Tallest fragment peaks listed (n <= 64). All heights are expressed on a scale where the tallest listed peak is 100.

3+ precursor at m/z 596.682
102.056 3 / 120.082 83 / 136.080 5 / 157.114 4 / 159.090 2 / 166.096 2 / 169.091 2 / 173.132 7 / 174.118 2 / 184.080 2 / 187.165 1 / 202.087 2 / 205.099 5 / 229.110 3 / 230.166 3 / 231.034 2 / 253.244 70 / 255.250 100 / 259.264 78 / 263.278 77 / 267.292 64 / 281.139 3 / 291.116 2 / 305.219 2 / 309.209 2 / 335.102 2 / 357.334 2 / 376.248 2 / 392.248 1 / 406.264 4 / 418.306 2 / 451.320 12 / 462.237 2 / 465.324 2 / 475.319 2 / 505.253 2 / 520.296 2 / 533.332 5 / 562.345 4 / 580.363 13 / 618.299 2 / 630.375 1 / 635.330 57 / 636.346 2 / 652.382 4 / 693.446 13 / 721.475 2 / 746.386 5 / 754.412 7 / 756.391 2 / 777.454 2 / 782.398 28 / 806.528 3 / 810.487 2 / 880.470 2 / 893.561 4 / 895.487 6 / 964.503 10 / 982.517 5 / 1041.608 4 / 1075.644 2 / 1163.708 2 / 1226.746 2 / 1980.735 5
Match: [+304.2071]-TNDFLSLLEK[+304.2071] (confidence 99%)
Formula: C69[13C]14H136N14[15N]4O24 | Theoretical neutral mass: 1787.0326 Da | Intensity explained: 33% | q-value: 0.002 | From protein: Histone acetyltransferase type B catalytic subunit (Hat1, A0A8C2LIU2) | Precursor neutral mass: 1787.024 Da | Cleavage: one end was not made by the enzyme
Fragment ions:
451.320  y1
580.363  y2
693.446  y3
806.528  y4
893.561  y5
406.264  b1
635.330  b3
782.398  b4
895.487  b5
982.517  b6
562.345  y2-H2O
618.299  b3-NH3
964.503  b6-H2O
102.056  E immonium
120.082  F immonium

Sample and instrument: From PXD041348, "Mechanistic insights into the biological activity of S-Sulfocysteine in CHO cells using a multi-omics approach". The specimen is from Cricetulus griseus. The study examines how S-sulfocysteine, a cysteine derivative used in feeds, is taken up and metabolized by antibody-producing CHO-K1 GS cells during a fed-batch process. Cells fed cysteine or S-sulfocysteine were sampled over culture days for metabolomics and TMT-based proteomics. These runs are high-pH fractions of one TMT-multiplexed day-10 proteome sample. Proteins were cut into peptides with trypsin. What were the spectra measured on? timsTOF Pro.